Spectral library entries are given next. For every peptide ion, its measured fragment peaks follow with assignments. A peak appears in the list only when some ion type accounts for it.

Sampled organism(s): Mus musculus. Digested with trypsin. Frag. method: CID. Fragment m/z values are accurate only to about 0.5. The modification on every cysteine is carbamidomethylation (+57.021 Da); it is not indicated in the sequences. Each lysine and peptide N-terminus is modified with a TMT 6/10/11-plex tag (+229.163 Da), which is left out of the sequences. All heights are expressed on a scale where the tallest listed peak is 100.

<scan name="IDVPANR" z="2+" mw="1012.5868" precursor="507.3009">
<mz_array>175.1 272.2 315.3 343.2 457.2 458.2 459.3 498.6 529.2 556.2 671.2 672.2 725.3 839.4</mz_array>
<intensity_array>7 2 5 7 11 100 7 53 2 92 14 2 13 20</intensity_array>
<ion>"y1" "y2-NH3" "a1" "b1" "y4" "b2" "b2 iso1" "prec-H2O++" "a3" "y5" "y6" "y6 iso1" "b5" "b6"</ion>
</scan>
How sure: 99%

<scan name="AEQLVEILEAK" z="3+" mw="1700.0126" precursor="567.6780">
<mz_array>376.3 377.2 447.3 450.4 506.8 576.3 627.9 663.4 689.4 770.5 771.6 899.4 1012.4 1013.4</mz_array>
<intensity_array>47 3 33 5 100 34 63 87 4 4 2 5 4 2</intensity_array>
<ion>"y1" "y1 iso1" "y2" "b6++" "b7++" "y3" "b9++" "b10++" "y4" "b5" "b5 iso1" "b6" "b7" "b7 iso1"</ion>
</scan>
How sure: 99%